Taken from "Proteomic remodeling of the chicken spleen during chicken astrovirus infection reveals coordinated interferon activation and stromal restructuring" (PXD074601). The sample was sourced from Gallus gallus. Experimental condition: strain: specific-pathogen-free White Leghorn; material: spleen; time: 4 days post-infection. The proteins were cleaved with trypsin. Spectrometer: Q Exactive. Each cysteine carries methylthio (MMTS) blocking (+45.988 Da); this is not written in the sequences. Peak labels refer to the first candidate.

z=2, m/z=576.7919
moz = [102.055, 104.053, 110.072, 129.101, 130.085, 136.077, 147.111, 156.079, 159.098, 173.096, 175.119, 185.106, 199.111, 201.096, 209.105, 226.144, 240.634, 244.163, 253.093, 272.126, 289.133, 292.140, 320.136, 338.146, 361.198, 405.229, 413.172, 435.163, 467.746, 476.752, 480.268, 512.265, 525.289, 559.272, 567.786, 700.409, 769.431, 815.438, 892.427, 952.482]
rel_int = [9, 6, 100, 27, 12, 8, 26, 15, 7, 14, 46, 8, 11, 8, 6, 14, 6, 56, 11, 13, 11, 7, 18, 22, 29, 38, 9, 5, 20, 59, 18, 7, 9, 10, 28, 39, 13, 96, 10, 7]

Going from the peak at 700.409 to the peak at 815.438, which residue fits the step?
Subtraction gives 115.029, which matches the residue mass of asparagine (N) with deamidation (115.027).

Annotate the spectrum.
110.07 -> imm. H, 815.44 -> y_7, 476.75 -> y_8 2+, 175.12 -> y_1, 700.41 -> y_6, 567.79 -> prec-H2O 2+, 338.15 -> b_3, 320.14 -> b_3-H2O, 253.09 -> HN[+0.9840] internal, 102.06 -> a_1, 512.27 -> y_9 2+, 209.11 -> AH internal, 435.16 -> b_4-H2O

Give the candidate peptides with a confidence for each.
EAHN[+0.9840]GNLQLR, 99%

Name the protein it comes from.
Sjogren syndrome antigen B (SSB, A0A8V0ZTE2), residues 288 to 297.

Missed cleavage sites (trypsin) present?
Missed sites: 0.

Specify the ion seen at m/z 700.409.
The ion y_6 gives the peak at m/z 700.409; it corresponds to the last 6 residues (GNLQLR), charge 1+.